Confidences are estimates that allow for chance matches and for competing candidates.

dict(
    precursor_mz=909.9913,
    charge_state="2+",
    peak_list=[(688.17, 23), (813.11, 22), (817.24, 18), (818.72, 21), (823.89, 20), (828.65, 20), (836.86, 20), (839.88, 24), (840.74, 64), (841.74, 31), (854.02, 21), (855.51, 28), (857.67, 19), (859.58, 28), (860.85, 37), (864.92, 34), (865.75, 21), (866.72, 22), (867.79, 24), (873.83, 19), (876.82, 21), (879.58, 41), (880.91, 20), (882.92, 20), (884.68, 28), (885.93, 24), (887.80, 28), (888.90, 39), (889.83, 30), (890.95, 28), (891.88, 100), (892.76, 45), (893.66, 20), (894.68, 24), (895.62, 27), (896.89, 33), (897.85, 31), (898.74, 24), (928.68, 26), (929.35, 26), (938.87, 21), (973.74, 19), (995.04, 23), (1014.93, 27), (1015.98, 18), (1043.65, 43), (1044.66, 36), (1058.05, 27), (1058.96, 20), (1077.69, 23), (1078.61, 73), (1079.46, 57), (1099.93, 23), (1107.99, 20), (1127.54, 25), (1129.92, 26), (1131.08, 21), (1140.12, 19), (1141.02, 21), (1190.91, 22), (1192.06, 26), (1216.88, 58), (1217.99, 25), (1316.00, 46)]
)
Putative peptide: SFGLVVSW[Dioxidation]APQVDILR
Chance of being right: 25%
Observed mass: 1817.968 Da
Assignments: 840.74 y7 | 1129.92 y9 | 1216.88 y10 | 1316.00 y11 | 866.72 y15^2 | 841.74 y7 M+1 | 1131.08 y9 M+1 | 1217.99 y10 M+1

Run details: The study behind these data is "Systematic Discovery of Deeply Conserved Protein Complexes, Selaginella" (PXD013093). The biological material was derived from Selaginella moellendorffii. Recorded for this sample: run type: fraction series; material: green tissue; extract: native protein extract, size exclusion chromatography; fraction: SEC fraction 23. The sample was digested using trypsin. Spectra from Orbitrap Fusion Lumos. Fragment masses are of low resolution, good to about 0.5 m/z.